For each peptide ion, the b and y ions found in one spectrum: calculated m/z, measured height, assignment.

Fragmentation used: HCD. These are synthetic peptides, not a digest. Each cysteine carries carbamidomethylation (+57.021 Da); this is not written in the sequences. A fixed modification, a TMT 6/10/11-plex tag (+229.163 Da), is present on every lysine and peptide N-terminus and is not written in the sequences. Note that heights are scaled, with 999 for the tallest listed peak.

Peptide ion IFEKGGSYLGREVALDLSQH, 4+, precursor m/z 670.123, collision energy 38
156.077	999	y1
284.135	20	y2
343.254	100	b1
371.167	40	y3
484.251	30	y4
488.815	20	b4 2+
517.326	10	b5 2+
545.837	30	b6 2+
556.328	30	b11 3+
589.353	40	b7 2+
619.365	30	b3
632.365	40	b13 3+
656.044	60	b14 3+
670.884	280	b8 2+
693.738	50	b15 3+
727.426	30	b9 2+
732.081	589	b16 3+
755.937	10	b10 2+
769.775	80	b17 3+
798.786	80	b18 3+
841.472	70	b19 3+
983.562	30	b14 2+
1097.617	70	b16 2+

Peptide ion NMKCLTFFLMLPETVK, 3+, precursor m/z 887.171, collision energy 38
344.213	60	b1
376.276	519	y1
401.747	50	y5 2+
416.759	30	b3 2+
475.254	30	b2
475.344	190	y2
496.775	160	b4 2+
553.317	250	b5 2+
576.392	320	y3
603.841	759	b6 2+
677.375	939	b7 2+
705.434	150	y4
750.909	999	b8 2+
802.487	869	y5
807.451	490	b9 2+
832.512	50	b3
872.971	70	b10 2+
915.571	110	y6
992.542	40	b4
1046.612	90	y7
1105.626	50	b5
1159.696	40	y8
1206.674	60	b6
1306.764	20	y9
1353.742	50	b7
1500.811	50	b8
1613.895	30	b9
1744.935	20	b10

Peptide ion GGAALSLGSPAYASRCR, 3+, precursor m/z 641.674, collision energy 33
175.119	360	y1
287.192	80	b1
325.164	60	y5 2+
335.150	150	y2
344.213	110	b2
406.695	150	y6 2+
415.250	180	b3
486.287	519	b4
490.740	999	y8 2+
491.251	430	y3
534.256	250	y9 2+
562.767	270	y10 2+
578.283	60	y4
599.371	619	b5
619.309	260	y11 2+
649.320	60	y5
662.825	160	y12 2+
686.403	929	b6
719.367	150	y13 2+
754.886	160	y14 2+
794.936	160	b15 2+
799.488	140	b7
812.383	60	y6
818.915	150	y16 2+
856.509	260	b8
874.951	300	b16 2+
943.541	390	b9
980.473	220	y8
1111.631	50	b11
1124.527	60	y10

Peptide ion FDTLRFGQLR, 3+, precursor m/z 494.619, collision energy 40
175.119	779	y1
288.203	90	y2
377.239	190	b1
388.730	40	y6 2+
416.262	60	y3
431.753	140	b5 2+
445.272	80	y7 2+
473.283	460	y4
492.266	999	b2
495.796	679	y8 2+
505.287	20	b6 2+
533.798	140	b7 2+
553.309	90	y9 2+
593.313	559	b3
597.827	280	b8 2+
620.352	739	y5
654.369	120	b9 2+
706.397	140	b4
1066.588	20	b7
1194.647	10	b8

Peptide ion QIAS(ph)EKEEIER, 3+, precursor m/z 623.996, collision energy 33
175.119	949	y1
304.162	110	y2
358.229	410	b1
417.246	330	y3
471.313	210	b2
516.798	470	y6 2+
542.350	110	b3
546.288	240	y4
581.319	999	y7 2+
598.328	130	b6 2+
662.849	140	b7 2+
675.331	80	y5
727.371	200	b8 2+
783.913	80	b9 2+
848.434	220	b10 2+

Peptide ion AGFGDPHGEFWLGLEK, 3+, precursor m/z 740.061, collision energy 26
376.276	71	y1
456.232	59	b7 2+
484.743	35	b8 2+
505.318	106	y2
549.264	153	b9 2+
618.402	59	y3
622.799	212	b10 2+
675.424	388	y4
677.346	999	b5
715.838	176	b11 2+
722.893	35	y10 2+
771.419	764	y11 2+
774.398	12	b6
788.508	153	y5
800.891	71	b13 2+
857.444	35	y13 2+
911.457	12	b7
921.954	12	b15 2+
974.587	71	y6
1121.656	35	y7
1307.720	47	y9

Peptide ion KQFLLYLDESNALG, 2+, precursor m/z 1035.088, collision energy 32
189.123	30	y2
587.428	90	b1
682.939	310	b7 2+
715.487	60	b2
740.452	999	b8 2+
804.974	509	b9 2+
848.490	380	b10 2+
862.555	80	b3
905.511	569	b11 2+
941.030	480	b12 2+
975.639	150	b4
997.572	40	b13 2+
1088.723	180	b5
1251.786	100	b6
1364.871	50	b7
1479.898	40	b8
1608.940	20	b9

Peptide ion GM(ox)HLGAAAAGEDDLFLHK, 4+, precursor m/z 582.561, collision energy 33
257.171	619	y2 2+
286.147	889	b3 2+
287.192	20	b1
296.195	10	y5 3+
313.713	210	y3 2+
342.689	340	b4 2+
371.199	829	b5 2+
376.276	819	y1
387.247	170	y4 2+
406.718	729	b6 2+
434.227	110	b2
442.237	639	b7 2+
443.789	200	y5 2+
477.755	390	b8 2+
501.303	110	y6 2+
513.335	999	y2
541.784	80	b10 2+
558.816	80	y7 2+
571.286	679	b3
606.306	60	b11 2+
623.337	40	y8 2+
626.419	390	y3
651.848	280	y9 2+
663.819	60	b12 2+
684.370	30	b4
687.367	340	y10 2+
721.333	450	b13 2+
722.885	290	y11 2+
741.392	10	b5
758.404	150	y12 2+
773.487	180	y4
777.875	110	b14 2+
793.922	60	y13 2+
812.429	20	b6
822.433	210	y14 2+
851.409	20	b15 2+
883.466	20	b7
886.571	40	y5
954.503	20	b8
1001.598	20	y6
1116.625	30	y7
1302.689	30	y9
1373.726	20	y10

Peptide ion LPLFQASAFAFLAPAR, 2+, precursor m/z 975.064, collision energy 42
175.119	300	y1
246.156	20	y2
343.209	260	y3
343.254	999	b1
414.246	170	y4
440.307	140	b2
527.330	100	y5
553.391	250	b3
561.309	10	y11 2+
674.398	80	y6
700.460	140	b4
745.436	100	y7
828.518	90	b5
892.504	90	y8
899.555	50	b6
963.541	100	y9
986.587	50	b7
1050.573	170	y10
1057.624	60	b8
1121.610	190	y11
1204.693	40	b9
1249.669	130	y12
1275.730	30	b10
1396.737	130	y13
1509.821	50	y14
1606.874	340	y15
1775.009	10	b15

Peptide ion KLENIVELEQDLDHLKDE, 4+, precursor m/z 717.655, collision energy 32
294.218	100	b1 2+
350.760	90	b2 2+
415.281	340	b3 2+
435.748	969	y5 2+
472.302	320	b4 2+
493.261	210	y6 2+
528.845	549	b5 2+
549.803	509	y7 2+
578.379	519	b6 2+
620.345	999	y3
642.900	769	b7 2+
671.346	180	y9 2+
699.442	769	b8 2+
712.396	470	b14 3+
733.429	849	y4
750.091	390	b15 3+
763.963	819	b9 2+
792.409	150	y11 2+
827.993	200	b10 2+
856.931	150	y12 2+
870.488	340	y5
885.506	949	b11 2+
906.465	210	y13 2+
985.515	290	y6
999.562	709	b13 2+
1020.028	120	y15 2+
1098.599	100	y7

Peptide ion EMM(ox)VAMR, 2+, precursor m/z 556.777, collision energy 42
175.119	999	y1
306.159	60	y2
359.213	370	b1
377.197	60	y3
476.265	130	y4
490.253	340	b2
637.289	190	b3
736.357	80	b4
807.394	20	b5

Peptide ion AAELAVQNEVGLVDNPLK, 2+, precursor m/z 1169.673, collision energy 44
301.207	340	b1
372.244	310	b2
376.276	370	y1
489.360	60	y2
501.287	999	b3
586.413	370	y3
614.371	669	b4
685.408	709	b5
700.456	140	y4
784.477	260	b6
815.482	50	y5
912.535	110	b7
914.551	20	y6
1026.578	70	b8
1084.656	30	y8
1155.621	60	b9
1254.689	20	b10
1311.711	20	b11